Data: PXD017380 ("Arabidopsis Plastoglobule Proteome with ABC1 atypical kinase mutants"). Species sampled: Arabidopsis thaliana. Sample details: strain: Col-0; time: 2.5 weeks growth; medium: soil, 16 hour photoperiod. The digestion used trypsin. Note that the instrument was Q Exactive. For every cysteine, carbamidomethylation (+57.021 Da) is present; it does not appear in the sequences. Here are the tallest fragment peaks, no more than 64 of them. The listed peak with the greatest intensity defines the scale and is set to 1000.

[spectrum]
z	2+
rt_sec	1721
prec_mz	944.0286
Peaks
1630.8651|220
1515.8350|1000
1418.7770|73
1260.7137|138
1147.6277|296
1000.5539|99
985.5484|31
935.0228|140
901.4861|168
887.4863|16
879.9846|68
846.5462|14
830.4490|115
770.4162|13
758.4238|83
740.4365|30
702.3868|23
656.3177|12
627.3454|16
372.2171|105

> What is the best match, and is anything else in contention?
KKDPGTIFVAGATGQAGIR (0.99)

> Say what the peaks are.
{"702.3868": "y7", "830.4490": "y9", "901.4861": "y10", "1000.5539": "y11", "1147.6277": "y12", "1260.7137": "y13", "1418.7770": "y15", "1515.8350": "y16", "758.4238": "y16 2+", "1630.8651": "y17", "879.9846": "y18 2+", "372.2171": "b3", "627.3454": "b6", "740.4365": "b7", "887.4863": "b8", "935.0228": "precursor-H2O 2+"}

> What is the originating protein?
Protein PLASTID TRANSCRIPTIONALLY ACTIVE 16, chloroplastic (PTAC16, Q9STF2), residues 88 to 106; the same sequence is also encoded elsewhere (other genes: 1).

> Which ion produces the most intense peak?
m/z 1515.8350 = y16; the last 16 residues (PGTIFVAGATGQAGIR), charge 1+.

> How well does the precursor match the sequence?
The mass error is +2.8 ppm, as the calculated m/z is 944.0260.

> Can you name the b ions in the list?
b3, b6, b7 and b8.